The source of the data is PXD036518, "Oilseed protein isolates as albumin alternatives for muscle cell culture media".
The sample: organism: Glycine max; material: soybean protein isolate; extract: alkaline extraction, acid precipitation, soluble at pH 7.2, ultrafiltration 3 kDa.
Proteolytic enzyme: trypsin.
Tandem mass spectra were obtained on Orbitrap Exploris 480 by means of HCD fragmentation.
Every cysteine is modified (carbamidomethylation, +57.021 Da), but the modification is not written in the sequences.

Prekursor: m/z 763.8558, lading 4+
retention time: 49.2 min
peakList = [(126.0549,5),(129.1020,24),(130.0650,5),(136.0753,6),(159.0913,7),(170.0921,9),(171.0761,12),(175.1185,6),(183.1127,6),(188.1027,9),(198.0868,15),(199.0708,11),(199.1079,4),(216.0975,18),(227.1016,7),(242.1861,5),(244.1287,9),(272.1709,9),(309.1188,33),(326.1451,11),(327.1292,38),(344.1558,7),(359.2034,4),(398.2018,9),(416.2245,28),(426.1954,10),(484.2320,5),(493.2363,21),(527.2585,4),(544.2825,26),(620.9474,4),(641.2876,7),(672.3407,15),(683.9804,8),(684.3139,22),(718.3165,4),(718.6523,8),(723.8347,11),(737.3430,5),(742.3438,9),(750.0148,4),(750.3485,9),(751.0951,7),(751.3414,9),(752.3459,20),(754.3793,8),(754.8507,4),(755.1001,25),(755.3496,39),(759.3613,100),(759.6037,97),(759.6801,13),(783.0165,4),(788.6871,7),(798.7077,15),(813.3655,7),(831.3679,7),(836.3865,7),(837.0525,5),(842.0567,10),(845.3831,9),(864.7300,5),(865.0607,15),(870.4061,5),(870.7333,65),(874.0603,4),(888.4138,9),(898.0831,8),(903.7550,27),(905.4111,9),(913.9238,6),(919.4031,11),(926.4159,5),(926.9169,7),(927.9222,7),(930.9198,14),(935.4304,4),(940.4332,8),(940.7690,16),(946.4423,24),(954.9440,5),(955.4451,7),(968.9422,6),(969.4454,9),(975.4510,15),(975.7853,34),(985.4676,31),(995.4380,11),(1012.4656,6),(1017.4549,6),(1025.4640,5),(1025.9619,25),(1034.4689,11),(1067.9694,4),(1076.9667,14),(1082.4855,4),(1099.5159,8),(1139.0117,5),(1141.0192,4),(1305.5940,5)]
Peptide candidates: not identified
Precursor neutral mass: 3051.394 Da